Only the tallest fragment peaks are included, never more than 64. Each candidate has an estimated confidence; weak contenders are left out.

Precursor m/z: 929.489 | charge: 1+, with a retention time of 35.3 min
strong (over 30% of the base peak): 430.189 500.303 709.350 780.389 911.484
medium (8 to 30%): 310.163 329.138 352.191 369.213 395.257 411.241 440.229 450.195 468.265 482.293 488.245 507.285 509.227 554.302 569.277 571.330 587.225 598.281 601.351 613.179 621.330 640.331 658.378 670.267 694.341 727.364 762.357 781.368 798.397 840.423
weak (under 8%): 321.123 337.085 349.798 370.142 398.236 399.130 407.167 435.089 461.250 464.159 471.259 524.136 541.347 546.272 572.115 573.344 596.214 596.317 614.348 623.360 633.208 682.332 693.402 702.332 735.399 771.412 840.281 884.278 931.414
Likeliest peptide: AEQTPLSAL, 0.99
Modifications: none
Elemental formula: C40H68N10O15
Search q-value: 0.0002
Order not fixed by the main ion series: A1-Q3, P5-L6
Labelled peaks:
ion	m/z
b3	329.138
int PLSA	369.213
b4	430.189
y5-H2O	482.293
y5	500.303
b5-H2O	509.227
y6	601.351
b6	640.331
b7-H2O	709.350
b7	727.364
b8-H2O	780.389
b8-NH3	781.368
b8	798.397
y8-H2O	840.423
prec-H2O	911.484

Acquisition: The sample under study is from Homo sapiens. Sample details: material: pleural effusion cells; clinical group: epithelioid malignant pleural mesothelioma; extract: HLA class I peptides (W6/32 immunoprecipitation). Protease treatment was omitted before the peptides were measured. Instrument for these spectra: Bruker Daltonics timsTOF series.